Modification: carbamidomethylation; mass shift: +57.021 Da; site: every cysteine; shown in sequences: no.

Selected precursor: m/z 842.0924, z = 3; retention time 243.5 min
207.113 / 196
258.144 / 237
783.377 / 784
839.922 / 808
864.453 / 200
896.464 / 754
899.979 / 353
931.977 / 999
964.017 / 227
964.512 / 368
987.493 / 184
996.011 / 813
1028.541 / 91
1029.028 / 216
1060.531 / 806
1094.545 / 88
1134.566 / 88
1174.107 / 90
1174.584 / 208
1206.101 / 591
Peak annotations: 783.377: y_13++ | 839.922: y_14++ | 896.464: y_15++ | 931.977: y_16++ | 996.011: y_17++ | 1060.531: y_18++ | 1206.101: y_21++ | 258.144: b_3 | 899.979: y_16-CH4SO++ | 964.017: y_17-CH4SO++ | 987.493: y_17-NH3++ | 964.512: y_17-CH4SO++ isotope
Possible sequences:
1) IGSFEQALIAFFNRDHAELM(+15.99)AK (prob. 0.90)
Modified residues: oxidation on M20; Calculated mass: 2523.2580 Da; Precursor error: -1.1 ppm; Backbone bonds with an ion: 8 of 21; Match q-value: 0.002; Protein's organism: Pseudomonas putida; Precursor neutral mass: 2523.255 Da; Order not fixed by the main ion series: G2-S3, A10-K22

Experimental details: The sample derives from Pseudomonas putida KT2440. The peptides result from digestion with trypsin. Acquisition was done on LTQ Orbitrap XL.